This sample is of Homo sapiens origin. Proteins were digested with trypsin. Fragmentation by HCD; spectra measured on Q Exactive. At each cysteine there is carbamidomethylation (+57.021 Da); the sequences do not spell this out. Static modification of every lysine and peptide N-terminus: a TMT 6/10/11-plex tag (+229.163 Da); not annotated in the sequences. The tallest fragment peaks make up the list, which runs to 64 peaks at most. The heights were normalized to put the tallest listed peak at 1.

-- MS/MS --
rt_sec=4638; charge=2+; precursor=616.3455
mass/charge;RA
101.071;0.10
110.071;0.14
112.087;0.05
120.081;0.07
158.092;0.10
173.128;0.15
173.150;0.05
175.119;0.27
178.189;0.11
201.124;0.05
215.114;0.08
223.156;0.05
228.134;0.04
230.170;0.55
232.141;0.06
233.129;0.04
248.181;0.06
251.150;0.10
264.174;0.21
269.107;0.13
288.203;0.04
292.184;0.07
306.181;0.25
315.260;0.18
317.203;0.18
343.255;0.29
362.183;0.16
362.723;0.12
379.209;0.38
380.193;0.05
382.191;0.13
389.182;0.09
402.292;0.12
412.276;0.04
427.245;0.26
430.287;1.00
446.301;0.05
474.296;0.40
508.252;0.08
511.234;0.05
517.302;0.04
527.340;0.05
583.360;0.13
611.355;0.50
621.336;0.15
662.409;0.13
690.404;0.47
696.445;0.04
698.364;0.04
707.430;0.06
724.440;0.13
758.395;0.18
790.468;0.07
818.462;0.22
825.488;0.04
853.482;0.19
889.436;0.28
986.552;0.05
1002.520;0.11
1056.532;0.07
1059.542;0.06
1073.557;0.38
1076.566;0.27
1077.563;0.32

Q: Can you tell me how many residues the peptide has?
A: It contains 8 residues.

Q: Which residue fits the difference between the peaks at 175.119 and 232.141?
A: Subtraction gives 57.022, which matches the residue mass of glycine (G) (57.021).

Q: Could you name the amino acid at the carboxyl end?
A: Arginine (R).

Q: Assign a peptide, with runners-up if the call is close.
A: LMHLEFGR (very strong, 99%)

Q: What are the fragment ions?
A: intact tag at 230.170, b3+ at 611.355, b2+ at 474.296, y3+ at 379.209, b1+ at 343.255, y7+ at 889.436, y1+ at 175.119, b5++ at 427.245, b5+ at 853.482, y6+ at 758.395, a1+ at 315.260, y3-NH3+ at 362.183, y5+ at 621.336, immonium H at 110.071, a3+ at 583.360, b4+ at 724.440, int(MH) at 269.107, int(MHL) at 382.191, b4++ at 362.723, y1-NH3+ at 158.092, int(HL) at 251.150, y2-NH3+ at 215.114, y4+ at 508.252, immonium F at 120.081, y2+ at 232.141, a2+ at 446.301, immonium R-NH3 at 112.087, int(HLE) at 380.193, int(HL-CO) at 223.156, int(MHLE) at 511.234, a4+ at 696.445, a5+ at 825.488

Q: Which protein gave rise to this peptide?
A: Collagen alpha-3(VI) chain (COL6A3, P12111), residues 1991 to 1998.

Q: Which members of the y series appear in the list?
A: y1, y2, y3, y4, y5, y6 and y7.

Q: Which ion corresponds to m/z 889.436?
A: mz=889.436; ion=y7+; description=the last 7 residues (MHLEFGR), charge 1+